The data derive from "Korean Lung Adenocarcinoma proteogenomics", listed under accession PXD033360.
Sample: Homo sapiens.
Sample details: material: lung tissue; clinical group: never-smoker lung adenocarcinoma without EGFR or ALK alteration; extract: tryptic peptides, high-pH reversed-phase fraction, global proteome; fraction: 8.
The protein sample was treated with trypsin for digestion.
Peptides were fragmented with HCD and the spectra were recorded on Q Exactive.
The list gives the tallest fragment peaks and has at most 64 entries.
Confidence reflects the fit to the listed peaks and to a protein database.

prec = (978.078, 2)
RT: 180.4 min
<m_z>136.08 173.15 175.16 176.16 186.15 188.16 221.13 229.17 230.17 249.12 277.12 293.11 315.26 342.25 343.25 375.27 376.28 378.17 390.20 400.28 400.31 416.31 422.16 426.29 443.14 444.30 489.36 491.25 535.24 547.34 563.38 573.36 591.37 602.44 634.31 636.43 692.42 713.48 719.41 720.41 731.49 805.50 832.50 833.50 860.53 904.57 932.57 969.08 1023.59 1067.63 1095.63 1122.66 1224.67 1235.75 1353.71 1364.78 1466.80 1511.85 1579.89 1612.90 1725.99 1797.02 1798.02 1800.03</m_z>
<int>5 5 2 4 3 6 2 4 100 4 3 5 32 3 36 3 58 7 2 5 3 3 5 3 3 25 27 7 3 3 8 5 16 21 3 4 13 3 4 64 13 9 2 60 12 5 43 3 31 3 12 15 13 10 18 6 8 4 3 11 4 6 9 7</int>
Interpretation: (+229.16)-ITFELVYEELLK(+229.16) [99%]
Modifications: a TMT 6/10/11-plex tag on the N-terminus and a TMT 6/10/11-plex tag on K12 | Formula: C88[13C]8H153N15[15N]2O25 | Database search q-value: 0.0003 | Protein: Inter-alpha-trypsin inhibitor heavy chain H4 (ITIH4, Q14624) | Residues: 140-151 | Neutral mass: 1954.141 Da | Residues whose order the peaks leave open: none
What each peak is: 136.08 (imm(Y)); 221.13 (internal TF-CO); 230.17 (whole tag); 249.12 (internal TF); 277.12 (internal FE); 293.11 (internal YE); 315.26 (a1); 343.25 (b1); 376.28 (y1); 378.17 (internal TFE); 390.20 (internal FEL); 416.31 (a2); 422.16 (internal YEE); 426.29 (b2-H2O); 444.30 (b2); 489.36 (y2); 491.25 (internal TFEL); 535.24 (internal YEEL); 563.38 (a3); 573.36 (b3-H2O); 591.37 (b3); 602.44 (y3); 692.42 (a4); 713.48 (y4-H2O); 720.41 (b4); 731.49 (y4); 805.50 (a5); 833.50 (b5); 860.53 (y5); 904.57 (a6); 932.57 (b6); 969.08 (precursor-H2O²⁺); 1023.59 (y6); 1067.63 (a7); 1095.63 (b7); 1122.66 (y7); 1224.67 (b8); 1235.75 (y8); 1353.71 (b9); 1364.78 (y9); 1466.80 (b10); 1511.85 (y10); 1579.89 (b11); 1612.90 (y11)